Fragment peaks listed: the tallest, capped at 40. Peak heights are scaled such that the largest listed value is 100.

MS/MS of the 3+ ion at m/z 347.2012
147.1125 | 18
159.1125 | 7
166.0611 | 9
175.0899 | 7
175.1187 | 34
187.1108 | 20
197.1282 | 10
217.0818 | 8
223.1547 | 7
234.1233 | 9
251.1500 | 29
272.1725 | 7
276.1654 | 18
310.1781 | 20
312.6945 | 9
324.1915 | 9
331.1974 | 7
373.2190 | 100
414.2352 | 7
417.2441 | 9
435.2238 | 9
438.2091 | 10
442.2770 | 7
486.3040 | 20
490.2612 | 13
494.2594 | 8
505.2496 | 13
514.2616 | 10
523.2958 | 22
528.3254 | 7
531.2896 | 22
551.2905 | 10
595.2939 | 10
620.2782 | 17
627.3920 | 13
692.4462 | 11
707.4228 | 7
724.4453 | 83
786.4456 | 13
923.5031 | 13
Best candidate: TDVPVRPQK
Est. probability: 99%
Monoisotopic mass: 1038.5822 Da | Error: -0.4 ppm | Share of listed intensity explained: 22% | From protein: Inter-alpha-trypsin inhibitor heavy chain H5 (ITIH5, Q86UX2) | Observed mass: 1038.582 Da | Order taken from the database: T1-D2, R6-Q8
Peak assignments: 147.11 (y1+), 217.08 (b2+), 494.26 (b5-H2O+), 528.33 (y4+), 627.39 (y5+), 707.42 (y6-NH3+), 724.45 (y6+)

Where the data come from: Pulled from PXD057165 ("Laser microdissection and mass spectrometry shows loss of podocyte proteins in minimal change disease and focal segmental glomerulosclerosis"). Species of origin: Homo sapiens. Experimental condition: material: kidney glomeruli (laser-microdissected, FFPE biopsy); clinical group: membranous nephropathy. The protease used was trypsin. Acquisition was done on Q Exactive.